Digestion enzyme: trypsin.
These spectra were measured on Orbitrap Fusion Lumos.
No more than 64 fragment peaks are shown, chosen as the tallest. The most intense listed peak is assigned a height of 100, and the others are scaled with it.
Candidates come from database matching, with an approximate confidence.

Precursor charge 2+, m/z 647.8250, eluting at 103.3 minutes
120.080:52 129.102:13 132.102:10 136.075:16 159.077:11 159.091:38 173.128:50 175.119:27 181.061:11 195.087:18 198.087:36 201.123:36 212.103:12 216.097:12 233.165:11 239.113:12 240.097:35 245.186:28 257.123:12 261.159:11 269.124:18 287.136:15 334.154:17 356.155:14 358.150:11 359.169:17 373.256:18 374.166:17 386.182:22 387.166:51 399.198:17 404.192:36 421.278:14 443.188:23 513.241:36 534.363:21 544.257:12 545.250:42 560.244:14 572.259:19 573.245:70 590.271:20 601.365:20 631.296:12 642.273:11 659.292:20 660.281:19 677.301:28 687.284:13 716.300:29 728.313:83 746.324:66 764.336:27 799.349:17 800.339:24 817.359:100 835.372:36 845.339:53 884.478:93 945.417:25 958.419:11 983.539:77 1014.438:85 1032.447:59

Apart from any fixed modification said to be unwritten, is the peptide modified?
Modifications to report: none.

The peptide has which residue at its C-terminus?
L/I = leucine or isoleucine.

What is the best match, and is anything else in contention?
QQFWSSAQSLL [high, 99%]

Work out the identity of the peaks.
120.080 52 Imm-F
129.102 13 n/a
132.102 10 y1
136.075 16 n/a
159.077 11 int(SA)
159.091 38 Imm-W
173.128 50 int(SL-CO)
175.119 27 n/a
181.061 11 n/a
195.087 18 n/a
198.087 36 int(QS-H2O)
201.123 36 int(SL)
212.103 12 n/a
216.097 12 int(QS)
233.165 11 n/a
239.113 12 b2-H2O
240.097 35 b2-NH3
245.186 28 y2
257.123 12 b2
261.159 11 n/a
269.124 18 int(SAQ-H2O)
287.136 15 int(SAQ)
334.154 17 int(FW)
356.155 14 n/a
358.150 11 n/a
359.169 17 n/a
373.256 18 n/a
374.166 17 int(SSAQ)
386.182 22 b3-H2O
387.166 51 b3-NH3
399.198 17 n/a
404.192 36 b3
421.278 14 n/a
443.188 23 n/a
513.241 36 n/a
534.363 21 n/a
544.257 12 n/a
545.250 42 n/a
560.244 14 n/a
572.259 19 b4-H2O
573.245 70 b4-NH3
590.271 20 b4
601.365 20 n/a
631.296 12 n/a
642.273 11 n/a
659.292 20 b5-H2O
660.281 19 b5-NH3
677.301 28 b5
687.284 13 n/a
716.300 29 n/a
728.313 83 n/a
746.324 66 b6-H2O
764.336 27 b6
799.349 17 n/a
800.339 24 n/a
817.359 100 b7-H2O
835.372 36 b7
845.339 53 n/a
884.478 93 n/a
945.417 25 b8-H2O
958.419 11 n/a
983.539 77 n/a
1014.438 85 n/a
1032.447 59 b9-H2O